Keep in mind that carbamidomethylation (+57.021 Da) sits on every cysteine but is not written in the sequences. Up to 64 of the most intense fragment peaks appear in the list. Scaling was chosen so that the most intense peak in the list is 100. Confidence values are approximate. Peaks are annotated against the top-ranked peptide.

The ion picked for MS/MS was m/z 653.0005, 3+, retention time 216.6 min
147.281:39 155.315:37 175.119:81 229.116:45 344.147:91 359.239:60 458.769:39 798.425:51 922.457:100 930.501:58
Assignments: 175.119 [y1 +R], 359.239 [y3 +LA], 930.501 [y8], 922.457 [y16^2], 229.116 [b2 +LN[Deamidated]], 344.147 [b3 +D], 798.425 [y14-H2O^2]
Peptide: LN[Deamidated]DLEEALQQAKEDLAR
Match confidence: 90%
Also possible: n/a
Modifications: deamidation on N2 | Chemical formula: C82H137N23O32 | Mass error: -0.2 ppm | Bonds covered: 6 of 16 | Protein match: Keratin, type II cytoskeletal 2 epidermal (KRT2, P35908) | Location: 442-458 | Observed mass: 1955.980 Da

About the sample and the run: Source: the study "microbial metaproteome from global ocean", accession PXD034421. Source organism: Escherichia coli. Conditions of this sample: material: seawater plankton. Protein digestion was performed with trypsin. Instrument of acquisition: Q Exactive.